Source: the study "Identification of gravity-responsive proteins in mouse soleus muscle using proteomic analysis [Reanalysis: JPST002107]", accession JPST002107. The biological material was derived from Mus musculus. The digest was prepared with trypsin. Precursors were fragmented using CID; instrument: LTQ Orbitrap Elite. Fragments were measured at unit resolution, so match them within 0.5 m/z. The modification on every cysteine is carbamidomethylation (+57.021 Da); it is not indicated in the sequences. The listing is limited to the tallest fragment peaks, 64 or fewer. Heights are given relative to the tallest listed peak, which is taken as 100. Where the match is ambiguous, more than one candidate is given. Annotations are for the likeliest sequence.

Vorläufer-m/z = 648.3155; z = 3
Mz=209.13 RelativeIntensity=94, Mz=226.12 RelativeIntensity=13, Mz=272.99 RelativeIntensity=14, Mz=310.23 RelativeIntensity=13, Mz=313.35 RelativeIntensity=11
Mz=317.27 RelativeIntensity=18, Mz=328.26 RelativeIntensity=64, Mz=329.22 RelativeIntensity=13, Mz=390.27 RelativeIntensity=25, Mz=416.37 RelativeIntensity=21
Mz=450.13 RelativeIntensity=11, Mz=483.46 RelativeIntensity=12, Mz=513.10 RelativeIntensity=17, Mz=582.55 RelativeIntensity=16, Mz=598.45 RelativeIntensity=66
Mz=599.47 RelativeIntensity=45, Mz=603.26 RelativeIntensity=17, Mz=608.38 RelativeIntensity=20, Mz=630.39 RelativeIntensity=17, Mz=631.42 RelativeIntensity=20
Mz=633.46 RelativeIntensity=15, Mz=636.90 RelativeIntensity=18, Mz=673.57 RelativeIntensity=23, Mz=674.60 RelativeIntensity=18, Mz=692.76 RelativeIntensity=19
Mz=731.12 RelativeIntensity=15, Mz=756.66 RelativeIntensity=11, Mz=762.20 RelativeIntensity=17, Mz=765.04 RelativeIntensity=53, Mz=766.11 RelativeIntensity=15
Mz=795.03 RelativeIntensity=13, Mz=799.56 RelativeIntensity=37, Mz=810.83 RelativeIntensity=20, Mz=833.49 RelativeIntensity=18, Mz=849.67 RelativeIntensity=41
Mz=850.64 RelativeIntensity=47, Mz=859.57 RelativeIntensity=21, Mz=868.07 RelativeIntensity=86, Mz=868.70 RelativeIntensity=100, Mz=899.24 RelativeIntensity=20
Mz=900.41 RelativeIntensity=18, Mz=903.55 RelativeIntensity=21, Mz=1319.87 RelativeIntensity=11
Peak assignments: 317.27 y3 | 416.37 y4 | 673.57 y12^2+ | 731.12 y13^2+ | 799.56 y14^2+ | 868.07 y15^2+ | 903.55 y16^2+ | 209.13 b2 | 598.45 b5 | 849.67 b15^2+ | 899.24 b16^2+ | 328.26 b3-H2O
Ranking: {"HAHHDLGRESEEEVAVK": "secure"}
Elemental formula: C81H127N27O29 | Calculated mass: 1941.9293 Da | Precursor error: -2.4 ppm | Bonds covered: 9 of 16 | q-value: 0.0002 | Protein match: Histidine rich calcium binding protein (Hrc, G5E8J6) | Protein positions: 412-428 | Observed mass: 1941.925 Da